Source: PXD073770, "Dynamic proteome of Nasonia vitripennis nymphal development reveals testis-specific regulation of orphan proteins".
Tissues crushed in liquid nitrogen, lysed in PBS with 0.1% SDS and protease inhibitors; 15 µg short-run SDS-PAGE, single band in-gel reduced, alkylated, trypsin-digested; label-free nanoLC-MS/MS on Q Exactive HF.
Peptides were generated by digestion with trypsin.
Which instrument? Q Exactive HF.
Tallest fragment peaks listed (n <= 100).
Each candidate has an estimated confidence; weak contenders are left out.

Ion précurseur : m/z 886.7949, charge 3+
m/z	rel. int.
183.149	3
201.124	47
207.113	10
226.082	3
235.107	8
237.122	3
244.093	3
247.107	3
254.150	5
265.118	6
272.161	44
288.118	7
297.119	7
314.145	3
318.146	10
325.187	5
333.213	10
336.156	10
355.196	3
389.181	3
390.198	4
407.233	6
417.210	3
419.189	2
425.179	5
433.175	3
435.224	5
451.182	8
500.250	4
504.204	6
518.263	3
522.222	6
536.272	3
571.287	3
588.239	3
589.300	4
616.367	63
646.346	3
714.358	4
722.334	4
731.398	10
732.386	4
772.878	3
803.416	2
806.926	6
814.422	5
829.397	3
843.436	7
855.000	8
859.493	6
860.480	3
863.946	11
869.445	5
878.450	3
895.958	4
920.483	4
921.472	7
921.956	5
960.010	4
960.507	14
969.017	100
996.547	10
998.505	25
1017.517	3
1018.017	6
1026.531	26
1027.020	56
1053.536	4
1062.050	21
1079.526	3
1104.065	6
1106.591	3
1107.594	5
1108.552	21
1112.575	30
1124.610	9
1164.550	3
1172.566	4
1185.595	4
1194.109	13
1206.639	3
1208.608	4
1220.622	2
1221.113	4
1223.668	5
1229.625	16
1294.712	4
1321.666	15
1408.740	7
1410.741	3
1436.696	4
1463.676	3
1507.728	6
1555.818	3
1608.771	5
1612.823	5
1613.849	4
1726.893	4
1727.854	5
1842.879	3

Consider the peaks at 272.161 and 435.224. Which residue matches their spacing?
Subtraction gives 163.063, which matches the residue mass of tyrosine (Y) (163.063).

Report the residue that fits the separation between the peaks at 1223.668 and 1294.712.
The distance between the peaks is 71.044, which fits the residue mass of alanine (A), 71.037.

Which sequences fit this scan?
TVAYTADPINGFNAVQHKDPSVSVK
Assignment confidence: probable, 90%

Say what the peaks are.
- y3 +SVK, 333.213
- y6 +PSV, 616.367
- y7 +D, 731.398
- y8 +K, 859.493
- y9 +H, 996.547
- y10 +Q, 1124.610
- y11 +V, 1223.668
- y12 +A, 1294.712
- y13 +N, 1408.740
- y14 +F, 1555.818
- y15++ +G, 806.926
- y16 +N, 1726.893
- y16++, 863.946
- y17++ +I, 920.483
- y18++ +P, 969.017
- y19++ +D, 1026.531
- y20++ +A, 1062.050
- y21++ +T, 1112.575
- y22++ +Y, 1194.109
- y23++ +A, 1229.625
- b2 +TV, 201.124
- b3 +A, 272.161
- b4 +Y, 435.224
- b5 +T, 536.272
- b7 +AD, 722.334
- y7-NH3, 714.358
- y10-H2O, 1106.591
- y10-NH3, 1107.594
- y11-NH3, 1206.639
- y18-H2O++, 960.010
- y18-NH3++, 960.507
- y19-H2O++, 1017.517
- y19-NH3++, 1018.017
- y20-NH3++, 1053.536
- y21-NH3++, 1104.065
- y22-NH3++, 1185.595
- y23-H2O++, 1220.622
- y23-NH3++, 1221.113
- b3-H2O, 254.150
- b4-H2O, 417.210
- b5-H2O, 518.263
- b6-H2O, 589.300
- a4, 407.233
- int. AY-CO, 207.113
- int. AY, 235.107
- int. YT-CO, 237.122
- int. YT-H2O, 247.107
- int. YT, 265.118
- int. TAD, 288.118
- int. AYT-H2O, 318.146
- int. PIN, 325.187
- int. AYT, 336.156
- int. YTAD, 451.182

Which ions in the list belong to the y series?
y3, y6, y7, y8, y9, y10, y11, y12, y13, y14, y15, y16, y17, y18, y19, y20, y21, y22 and y23.

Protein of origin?
Uncharacterized protein (100116929, A0A7M6UDT1), residues 89 to 113.